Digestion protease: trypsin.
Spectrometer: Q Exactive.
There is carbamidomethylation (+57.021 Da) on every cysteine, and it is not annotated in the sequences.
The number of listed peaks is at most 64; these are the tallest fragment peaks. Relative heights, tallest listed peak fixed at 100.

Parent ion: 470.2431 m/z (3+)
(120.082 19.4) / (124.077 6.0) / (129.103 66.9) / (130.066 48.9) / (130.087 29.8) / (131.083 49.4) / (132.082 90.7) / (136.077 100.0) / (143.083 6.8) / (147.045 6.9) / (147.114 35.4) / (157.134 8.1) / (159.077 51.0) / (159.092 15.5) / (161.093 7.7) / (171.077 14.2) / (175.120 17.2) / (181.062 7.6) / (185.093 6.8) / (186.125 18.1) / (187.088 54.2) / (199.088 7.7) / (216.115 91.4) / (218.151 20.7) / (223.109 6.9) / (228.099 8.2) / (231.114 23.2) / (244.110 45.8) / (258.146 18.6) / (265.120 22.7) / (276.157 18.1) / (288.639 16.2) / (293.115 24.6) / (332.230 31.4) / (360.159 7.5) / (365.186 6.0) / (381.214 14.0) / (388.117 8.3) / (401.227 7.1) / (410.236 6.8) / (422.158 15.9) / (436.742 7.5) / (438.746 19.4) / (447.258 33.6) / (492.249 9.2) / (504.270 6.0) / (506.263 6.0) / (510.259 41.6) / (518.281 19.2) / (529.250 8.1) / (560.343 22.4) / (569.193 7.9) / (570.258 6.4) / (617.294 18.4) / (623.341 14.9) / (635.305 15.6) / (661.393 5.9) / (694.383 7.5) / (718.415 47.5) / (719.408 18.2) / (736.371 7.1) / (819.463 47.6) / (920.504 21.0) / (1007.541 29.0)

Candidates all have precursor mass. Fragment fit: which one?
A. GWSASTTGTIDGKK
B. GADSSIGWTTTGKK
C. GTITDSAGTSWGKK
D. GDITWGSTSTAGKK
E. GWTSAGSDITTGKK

A - GWSASTTGTIDGKK. The b and y ion matches total 12 for A, 2 for B, 3 for C, 2 for D and 3 for E.

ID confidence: secure, 99%
Peaks accounted for: 147.11 = y1; 332.23 = y3; 447.26 = y4; 560.34 = y5; 661.39 = y6; 718.42 = y7; 819.46 = y8; 410.24 = y8++; 920.50 = y9; 1007.54 = y10; 504.27 = y10++; 244.11 = b2; 129.10 = y1-H2O; 130.09 = y1-NH3; 401.23 = y8-H2O++; 216.12 = a2; 159.09 = imm(W)